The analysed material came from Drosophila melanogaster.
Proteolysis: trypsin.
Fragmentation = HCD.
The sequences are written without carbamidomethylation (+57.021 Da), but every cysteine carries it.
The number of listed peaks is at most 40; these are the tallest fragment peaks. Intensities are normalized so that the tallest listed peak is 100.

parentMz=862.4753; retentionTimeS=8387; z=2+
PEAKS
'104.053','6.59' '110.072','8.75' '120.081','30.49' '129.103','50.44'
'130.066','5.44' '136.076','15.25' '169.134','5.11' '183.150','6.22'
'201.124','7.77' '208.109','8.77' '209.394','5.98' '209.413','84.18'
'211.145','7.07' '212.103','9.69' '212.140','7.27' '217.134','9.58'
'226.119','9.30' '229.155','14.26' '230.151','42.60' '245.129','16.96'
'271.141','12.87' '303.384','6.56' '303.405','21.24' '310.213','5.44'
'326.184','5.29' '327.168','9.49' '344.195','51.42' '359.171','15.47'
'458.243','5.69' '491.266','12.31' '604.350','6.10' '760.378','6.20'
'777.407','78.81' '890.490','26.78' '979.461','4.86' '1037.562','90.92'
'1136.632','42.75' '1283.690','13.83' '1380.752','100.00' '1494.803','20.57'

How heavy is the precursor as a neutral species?
It is 1722.936 Da, since (m/z − 1.00728) × 2 gives that value.

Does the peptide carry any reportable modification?
No, there is none to report.

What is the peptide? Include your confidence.
TKNPFVFLPFGFGPR
Chance of being right: 99%

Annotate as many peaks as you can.
imm. F	120.081
internal-LP-CO	183.150
internal-LP	211.145
internal-NP	212.103
b2-H2O	212.140
internal-PF-CO	217.134
b2	230.151
internal-PF	245.129
b3-H2O	326.184
b3-NH3	327.168
b3	344.195
internal-NPF	359.171
internal-NPFV	458.243
internal-PFVF	491.266
internal-PFVFL	604.350
y7-NH3	760.378
y7	777.407
y8	890.490
y9	1037.562
y10	1136.632
y11	1283.690
y12	1380.752
y13	1494.803

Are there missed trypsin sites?
Count: 1. Location: after K2.

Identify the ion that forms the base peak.
The ion y12 accounts for m/z 1380.752: the last 12 residues (PFVFLPFGFGPR), charge 1+.